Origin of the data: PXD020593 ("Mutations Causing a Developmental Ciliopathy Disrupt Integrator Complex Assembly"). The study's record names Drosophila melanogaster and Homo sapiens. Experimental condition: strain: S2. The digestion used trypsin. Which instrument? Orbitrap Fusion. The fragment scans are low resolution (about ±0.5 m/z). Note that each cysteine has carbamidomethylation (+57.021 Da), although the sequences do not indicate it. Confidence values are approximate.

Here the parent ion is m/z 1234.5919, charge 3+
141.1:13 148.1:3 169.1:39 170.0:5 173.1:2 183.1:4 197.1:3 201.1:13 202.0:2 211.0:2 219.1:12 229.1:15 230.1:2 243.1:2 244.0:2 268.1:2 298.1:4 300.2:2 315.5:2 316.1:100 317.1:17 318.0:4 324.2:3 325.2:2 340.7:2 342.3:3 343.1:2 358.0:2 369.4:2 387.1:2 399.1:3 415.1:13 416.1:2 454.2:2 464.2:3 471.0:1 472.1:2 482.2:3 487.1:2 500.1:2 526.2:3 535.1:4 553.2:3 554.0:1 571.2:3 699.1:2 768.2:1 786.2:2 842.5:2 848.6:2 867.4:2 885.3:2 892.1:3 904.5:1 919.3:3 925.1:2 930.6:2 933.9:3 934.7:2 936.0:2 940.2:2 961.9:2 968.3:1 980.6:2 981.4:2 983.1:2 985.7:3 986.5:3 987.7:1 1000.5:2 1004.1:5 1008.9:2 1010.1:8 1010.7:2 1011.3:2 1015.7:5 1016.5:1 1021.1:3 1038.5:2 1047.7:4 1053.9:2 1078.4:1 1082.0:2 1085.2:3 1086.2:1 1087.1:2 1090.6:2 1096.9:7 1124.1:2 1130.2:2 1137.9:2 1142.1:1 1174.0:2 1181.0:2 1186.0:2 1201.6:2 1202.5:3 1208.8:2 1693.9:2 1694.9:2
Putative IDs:
* EVLGTAQSVGCTVDGKHPHDVIDELNEGSIEVPAE | high, 90%
PTMs: only the fixed ones | Calculated monoisotopic mass: 3700.7526 Da | Mass error: +0.3 ppm | Matched intensity: 44% | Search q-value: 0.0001 | From protein: Large ribosomal subunit protein uL11 (RpL12, Q4V5X9) | Protein positions: 273-307 | Taxon: Drosophila melanogaster | Observed mass: 3700.754 Da | Order not shown by the fragments: E1-V2, Q7-D23, E24-E31
What each peak is: y1 (148.1); a2 or y2-18 (201.1); b2-18 (211.0); y2 (219.1); b2 (229.1); y3-18 (298.1); y3 (316.1); b3-18 (324.2); b3 (342.3); b4 (399.1); y4 (415.1); y4+i (416.1); b5-18 (482.2); b5 (500.1); y5-18 (526.2); b6 (571.2); b29-18^3 or b29-17^3 (1010.1); b23^2 (1208.8); b32^2 (1693.9)